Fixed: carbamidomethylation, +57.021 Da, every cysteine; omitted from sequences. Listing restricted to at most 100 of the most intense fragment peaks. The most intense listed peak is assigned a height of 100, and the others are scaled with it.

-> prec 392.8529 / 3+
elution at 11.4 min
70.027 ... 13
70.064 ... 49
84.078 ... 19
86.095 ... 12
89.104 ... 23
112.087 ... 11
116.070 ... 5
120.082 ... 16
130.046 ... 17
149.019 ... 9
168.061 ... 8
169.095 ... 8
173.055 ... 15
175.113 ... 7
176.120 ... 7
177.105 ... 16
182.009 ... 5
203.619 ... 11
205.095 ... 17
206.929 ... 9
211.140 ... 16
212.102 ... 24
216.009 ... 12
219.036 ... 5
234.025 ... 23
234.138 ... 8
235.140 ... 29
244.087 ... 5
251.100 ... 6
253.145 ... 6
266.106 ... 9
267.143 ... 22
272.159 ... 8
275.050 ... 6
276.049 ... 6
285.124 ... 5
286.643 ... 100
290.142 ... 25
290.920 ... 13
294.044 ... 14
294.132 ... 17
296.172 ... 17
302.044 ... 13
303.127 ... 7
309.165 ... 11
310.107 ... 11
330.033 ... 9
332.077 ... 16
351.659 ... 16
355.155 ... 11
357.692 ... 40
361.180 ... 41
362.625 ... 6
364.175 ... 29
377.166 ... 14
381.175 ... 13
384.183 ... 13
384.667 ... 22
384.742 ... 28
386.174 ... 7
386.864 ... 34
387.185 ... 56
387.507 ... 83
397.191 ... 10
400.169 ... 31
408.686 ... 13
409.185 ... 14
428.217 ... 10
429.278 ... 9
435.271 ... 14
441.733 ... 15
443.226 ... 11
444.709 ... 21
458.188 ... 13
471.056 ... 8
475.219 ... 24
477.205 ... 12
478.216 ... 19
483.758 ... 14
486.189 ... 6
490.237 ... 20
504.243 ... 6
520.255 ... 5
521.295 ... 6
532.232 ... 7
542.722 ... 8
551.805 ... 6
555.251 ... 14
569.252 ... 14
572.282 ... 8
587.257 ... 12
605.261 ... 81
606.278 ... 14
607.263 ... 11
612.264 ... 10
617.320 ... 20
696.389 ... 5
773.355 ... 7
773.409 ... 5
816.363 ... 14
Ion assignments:
y2 +DR: 290.142
y3 +A: 361.180
y4 +N: 475.219
y5 +P: 572.282
y5^2: 286.643
b2 +GF: 205.095
b4 +RE: 490.237
b5 +D: 605.261
b6^2 +P: 351.659
b7 +N: 816.363
b7^2: 408.686
y4-NH3: 458.188
y5-NH3: 555.251
y8-NH3^2: 478.216
b5-H2O: 587.257
b5-H2O^2: 294.132
b7-NH3^2: 400.169
a2: 177.105
imm P: 70.064
imm R-NH3: 112.087
imm F: 120.082
Ranked matches:
#1 GFREDPNADR, probability 99%
PTMs: none
Molecular formula: C48H73N17O18
Bond coverage: 6 of 9
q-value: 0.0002
Source protein: RNA-binding protein 8A (L484_015324, W9RID6)
Protein positions: 63-72

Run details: The biological material was derived from Morus alba. Experimental condition: material: suspension culture cells; extract: total protein, phenol extraction, tryptic digest. Digested with trypsin. The instrument in this experiment was 6550 iFunnel Q-TOF LC/MS; ions were fragmented by CID.